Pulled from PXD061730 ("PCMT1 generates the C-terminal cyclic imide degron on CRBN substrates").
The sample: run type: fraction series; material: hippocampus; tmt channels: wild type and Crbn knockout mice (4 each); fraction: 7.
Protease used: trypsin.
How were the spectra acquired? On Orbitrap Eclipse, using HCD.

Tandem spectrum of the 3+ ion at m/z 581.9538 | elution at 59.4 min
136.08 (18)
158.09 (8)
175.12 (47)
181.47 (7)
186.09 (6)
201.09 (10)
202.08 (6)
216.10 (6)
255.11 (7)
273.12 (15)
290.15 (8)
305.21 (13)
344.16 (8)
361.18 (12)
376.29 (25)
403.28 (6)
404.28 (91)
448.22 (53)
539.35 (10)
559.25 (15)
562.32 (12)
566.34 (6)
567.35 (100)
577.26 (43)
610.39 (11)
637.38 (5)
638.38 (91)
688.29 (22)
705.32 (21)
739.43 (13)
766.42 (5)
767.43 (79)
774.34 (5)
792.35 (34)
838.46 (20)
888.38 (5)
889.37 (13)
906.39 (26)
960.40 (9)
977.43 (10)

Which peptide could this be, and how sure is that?
[TMTpro]-VYAEANSQESADR (very high, 99%)

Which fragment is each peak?
136.08 = Imm-Y; 158.09 = y1-NH3; 175.12 = y1; 186.09 = internal-AN; 201.09 = internal-AE; 202.08 = internal-NS; 216.10 = y4-NH3++; 273.12 = y2-NH3; 290.15 = y2; 305.21 = intact tag; 344.16 = y3-NH3; 361.18 = y3; 376.29 = a1; 404.28 = b1; 448.22 = y4; 539.35 = a2; 559.25 = y5-H2O; 567.35 = b2; 577.26 = y5; 610.39 = a3; 638.38 = b3; 688.29 = y6-NH3; 705.32 = y6; 739.43 = a4; 767.43 = b4; 774.34 = y7-H2O; 792.35 = y7; 838.46 = b5; 888.38 = y8-H2O; 889.37 = y8-NH3; 906.39 = y8; 960.40 = y9-NH3; 977.43 = y9

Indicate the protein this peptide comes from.
Phosphoacetylglucosamine mutase (Pgm3, Q9CYR6, Mus musculus), residues 506 to 518.

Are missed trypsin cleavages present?
Zero missed sites.

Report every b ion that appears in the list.
b1, b2, b3, b4 and b5.

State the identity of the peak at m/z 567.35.
At m/z 567.35 the ion is b2, which denotes the first 2 residues (VY), charge 1+.